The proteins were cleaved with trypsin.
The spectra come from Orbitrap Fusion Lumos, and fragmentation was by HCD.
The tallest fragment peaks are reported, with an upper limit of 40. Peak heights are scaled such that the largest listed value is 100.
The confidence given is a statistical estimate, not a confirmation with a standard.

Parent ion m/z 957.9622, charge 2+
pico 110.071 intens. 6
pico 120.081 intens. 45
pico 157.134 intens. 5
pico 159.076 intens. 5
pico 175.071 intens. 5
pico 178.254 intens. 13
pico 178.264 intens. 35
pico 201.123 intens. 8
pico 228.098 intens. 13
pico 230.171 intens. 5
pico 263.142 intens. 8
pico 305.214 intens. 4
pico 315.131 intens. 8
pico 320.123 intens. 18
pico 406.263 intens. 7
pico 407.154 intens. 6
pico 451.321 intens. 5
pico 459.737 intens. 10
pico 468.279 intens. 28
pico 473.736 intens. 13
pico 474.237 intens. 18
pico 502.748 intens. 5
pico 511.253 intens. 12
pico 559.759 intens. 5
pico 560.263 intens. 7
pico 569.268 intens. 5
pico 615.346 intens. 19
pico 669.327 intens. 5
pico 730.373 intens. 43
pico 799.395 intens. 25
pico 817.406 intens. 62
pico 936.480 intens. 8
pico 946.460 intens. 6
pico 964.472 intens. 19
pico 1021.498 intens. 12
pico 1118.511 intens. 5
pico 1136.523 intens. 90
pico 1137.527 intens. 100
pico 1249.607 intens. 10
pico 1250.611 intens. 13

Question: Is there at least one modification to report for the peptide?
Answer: Yes. Modification entry: a TMTpro tag on the N-terminus.

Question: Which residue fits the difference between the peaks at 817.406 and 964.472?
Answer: That is a gap of 147.066, so it matches phenylalanine (F) (residue mass 147.068).

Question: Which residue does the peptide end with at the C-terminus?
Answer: Residue: methionine (M).

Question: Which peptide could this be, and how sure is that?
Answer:
- [+304.2071]-YFDSFGDLSSASAIM [99%]

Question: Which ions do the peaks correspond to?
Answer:
120.081,F immonium
159.076,internal-SA
175.071,internal-SS
201.123,internal-LS
263.142,y_2
305.214,cleaved tag
320.123,internal-FGD
407.154,internal-DSFG
468.279,b_1
474.237,y_5-H2O
615.346,b_2
730.373,b_3
799.395,b_4-H2O
817.406,b_4
936.480,a_5
946.460,b_5-H2O
964.472,b_5
1021.498,b_6
1118.511,b_7-H2O
1136.523,b_7
1137.527,b_7 iso1
1249.607,b_8
1250.611,b_8 iso1

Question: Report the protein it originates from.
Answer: Hemoglobin subunit beta-2 (Hbb-b2, P02089), residues 42 to 56; it is shared, with other genes numbering 5.

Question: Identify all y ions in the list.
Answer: y2.

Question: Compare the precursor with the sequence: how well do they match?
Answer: Error in ppm: +3.0 (calculated m/z 957.9594).